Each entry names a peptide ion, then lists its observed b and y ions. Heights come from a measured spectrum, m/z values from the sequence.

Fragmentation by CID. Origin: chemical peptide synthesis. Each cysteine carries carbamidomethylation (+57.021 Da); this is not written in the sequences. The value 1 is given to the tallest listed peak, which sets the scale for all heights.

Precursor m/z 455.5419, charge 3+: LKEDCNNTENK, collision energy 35
437.690,1.00[b7^2+] 491.246,0.22[y4] 562.220,0.15[y9^2+] 390.198,0.13[y3] 380.668,0.12[b6^2+] 440.185,0.12[y7^2+] 552.735,0.12[b9^2+] 626.267,0.12[y10^2+]
261.156,0.10[y2] 488.214,0.10[b8^2+] 360.170,0.08[y6^2+] 605.289,0.08[y5] 242.186,0.07[b2] 323.647,0.03[b5^2+] 486.256,0.03[b4] 609.756,0.03[b10^2+]
646.286,0.03[b5] 719.332,0.03[y6] 243.632,0.02[b4^2+] 371.229,0.02[b3]

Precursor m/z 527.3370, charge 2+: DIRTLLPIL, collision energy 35
461.790,1.00[b8^2+] 809.488,0.26[b7] 599.351,0.13[b5] 922.572,0.13[b8] 245.186,0.12[y2] 455.323,0.12[y4] 405.248,0.06[b7^2+] 229.118,0.01[b2]
413.281,0.01[y7^2+] 825.556,0.01[y7]

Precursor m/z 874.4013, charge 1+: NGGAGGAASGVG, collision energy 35
799.369,1.00[b11] 556.247,0.09[b8] 643.279,0.09[b9] 700.301,0.08[b10] 575.278,0.06[y8] 646.315,0.05[y9] 760.358,0.05[y11] 485.210,0.03[b7]
703.337,0.03[y10]